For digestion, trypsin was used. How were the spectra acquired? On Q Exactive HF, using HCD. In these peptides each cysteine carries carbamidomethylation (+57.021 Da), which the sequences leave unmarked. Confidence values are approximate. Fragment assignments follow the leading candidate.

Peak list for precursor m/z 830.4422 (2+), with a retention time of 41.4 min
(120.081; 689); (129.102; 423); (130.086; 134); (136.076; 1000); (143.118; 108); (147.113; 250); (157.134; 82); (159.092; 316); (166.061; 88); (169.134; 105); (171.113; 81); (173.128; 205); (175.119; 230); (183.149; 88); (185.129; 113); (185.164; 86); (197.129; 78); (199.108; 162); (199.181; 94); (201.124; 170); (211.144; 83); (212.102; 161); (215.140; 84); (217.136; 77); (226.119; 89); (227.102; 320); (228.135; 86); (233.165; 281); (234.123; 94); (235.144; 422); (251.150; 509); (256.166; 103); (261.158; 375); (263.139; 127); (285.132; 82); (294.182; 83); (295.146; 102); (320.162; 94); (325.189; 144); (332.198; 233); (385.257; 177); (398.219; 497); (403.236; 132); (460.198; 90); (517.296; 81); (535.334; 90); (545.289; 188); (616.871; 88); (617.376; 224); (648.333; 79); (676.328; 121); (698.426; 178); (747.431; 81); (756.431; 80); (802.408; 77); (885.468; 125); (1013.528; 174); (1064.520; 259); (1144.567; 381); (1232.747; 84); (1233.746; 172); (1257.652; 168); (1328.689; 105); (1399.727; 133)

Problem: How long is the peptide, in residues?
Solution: 14 amino acid residues.

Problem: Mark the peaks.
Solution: y(1) +R = 175.119 | y(3) +PI = 385.257 | y(6) +ELE = 756.431 | y(7) +E = 885.468 | y(8) +Q = 1013.528 | y(9) +M = 1144.567 | y(10) +I = 1257.652 | y(11) +A = 1328.689 | y(12) +A = 1399.727 | b(2) +FL = 261.158 | b(3) +A = 332.198 | b(4) +A = 403.236 | a(2) = 233.165 | int LAA = 256.166 | immonium F = 120.081

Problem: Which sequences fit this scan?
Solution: FLAAIMQEELEPIR (99%)

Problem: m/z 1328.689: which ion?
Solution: The peak at m/z 1328.689 is assigned to y(11), which represents the last 11 residues (AIMQEELEPIR), charge 1+.

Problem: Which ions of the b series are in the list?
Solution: b2, b3 and b4.